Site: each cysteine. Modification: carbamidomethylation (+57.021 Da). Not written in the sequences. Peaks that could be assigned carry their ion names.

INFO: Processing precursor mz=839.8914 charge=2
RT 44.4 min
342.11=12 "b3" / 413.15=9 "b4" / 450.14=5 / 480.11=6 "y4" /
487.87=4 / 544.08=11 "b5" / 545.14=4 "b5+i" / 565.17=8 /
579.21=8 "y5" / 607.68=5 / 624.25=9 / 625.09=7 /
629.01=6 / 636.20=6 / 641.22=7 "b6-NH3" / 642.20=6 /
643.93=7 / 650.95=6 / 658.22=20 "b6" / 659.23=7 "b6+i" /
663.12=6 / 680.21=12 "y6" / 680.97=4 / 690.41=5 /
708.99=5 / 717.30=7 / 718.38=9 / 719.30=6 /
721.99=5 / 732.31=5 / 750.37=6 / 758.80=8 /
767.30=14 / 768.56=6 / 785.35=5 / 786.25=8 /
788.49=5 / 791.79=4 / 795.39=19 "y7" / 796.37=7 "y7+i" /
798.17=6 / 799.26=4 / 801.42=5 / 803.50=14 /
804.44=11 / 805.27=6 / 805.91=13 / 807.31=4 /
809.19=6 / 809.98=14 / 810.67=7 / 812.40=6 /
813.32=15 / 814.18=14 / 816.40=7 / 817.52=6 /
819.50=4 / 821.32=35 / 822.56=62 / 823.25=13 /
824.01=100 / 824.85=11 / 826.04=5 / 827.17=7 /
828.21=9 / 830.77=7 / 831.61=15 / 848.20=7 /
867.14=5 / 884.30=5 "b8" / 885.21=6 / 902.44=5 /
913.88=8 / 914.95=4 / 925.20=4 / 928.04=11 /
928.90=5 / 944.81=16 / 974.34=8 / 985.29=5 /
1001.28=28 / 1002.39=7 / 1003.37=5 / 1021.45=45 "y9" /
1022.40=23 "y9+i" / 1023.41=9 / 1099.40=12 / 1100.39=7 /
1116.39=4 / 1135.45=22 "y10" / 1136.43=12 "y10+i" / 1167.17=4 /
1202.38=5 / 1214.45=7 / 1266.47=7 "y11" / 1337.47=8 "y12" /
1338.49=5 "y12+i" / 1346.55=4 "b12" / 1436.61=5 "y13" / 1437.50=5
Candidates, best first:
* NQVAMNPEN[Deamidated]TVFDAK	0.95
Molecular formula: C71H111N19O26S; Theoretical neutral mass: 1677.7668 Da; Explained intensity: 25%; Bonds covered: 10 of 14; Observed mass: 1677.768 Da; Stretches of unproven order: N1-Q2, P7-E8, D13-K15

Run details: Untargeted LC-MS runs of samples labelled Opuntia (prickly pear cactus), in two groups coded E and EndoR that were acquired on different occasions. The protease used was trypsin. Fragmentation method: CID. Fragment tolerance: 0.5 m/z.